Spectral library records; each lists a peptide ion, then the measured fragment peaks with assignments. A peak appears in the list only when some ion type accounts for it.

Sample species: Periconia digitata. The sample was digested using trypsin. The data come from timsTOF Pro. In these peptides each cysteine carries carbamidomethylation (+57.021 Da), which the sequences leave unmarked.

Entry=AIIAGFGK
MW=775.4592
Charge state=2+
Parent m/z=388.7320
'333.15': 2 "int(AGFG)",
'351.20': 4 "y3+",
'408.22': 23 "y4+",
'479.26': 42 "y5+",
'592.34': 100 "y6+",
'705.42': 6 "y7+"
//
Posterior probability: 0.99

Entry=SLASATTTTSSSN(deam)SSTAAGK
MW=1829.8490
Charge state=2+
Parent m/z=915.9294
'346.21': 1 "y4+",
'412.21': 2 "b5-H2O+",
'430.23': 2 "b5+",
'531.28': 2 "b6+",
'534.29': 3 "y6+",
'614.31': 3 "b7-H2O+",
'621.32': 1 "y7+",
'715.36': 3 "b8-H2O+",
'736.34': 6 "y8+",
'823.38': 3 "y9+",
'834.41': 1 "b9+",
'903.45': 6 "b10-H2O+",
'907.42': 3 "precursor-NH3++",
'910.41': 7 "y10+",
'921.45': 1 "b10+",
'990.48': 1 "b11-H2O+",
'997.44': 4 "y11+",
'1008.49': 1 "b11+",
'1098.49': 11 "y12+",
'1199.54': 9 "y13+",
'1401.63': 6 "y15+",
'1467.63': 1 "b16-H2O+",
'1559.70': 5 "y17+",
'1830.84': 100 "precursor+"
//
Posterior probability: 0.99

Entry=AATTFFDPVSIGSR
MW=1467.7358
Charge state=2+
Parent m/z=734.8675
'319.17': 2 "y3+",
'432.26': 3 "y4+",
'464.25': 10 "a5+",
'474.23': 16 "b5-H2O+",
'492.24': 6 "b5+",
'519.28': 8 "y5+",
'621.29': 12 "b6-H2O+",
'639.30': 4 "b6+",
'715.40': 72 "y7+",
'754.33': 21 "b7+",
'812.41': 4 "y8-H2O+",
'830.43': 56 "y8+",
'932.44': 3 "b9-H2O+",
'977.50': 100 "y9+",
'1124.57': 32 "y10+",
'1132.57': 4 "b11-H2O+",
'1150.57': 2 "b11+",
'1225.61': 7 "y11+",
'1309.65': 6 "y12-NH3+",
'1326.66': 32 "y12+",
'1468.73': 30 "precursor+"
//
Posterior probability: 0.99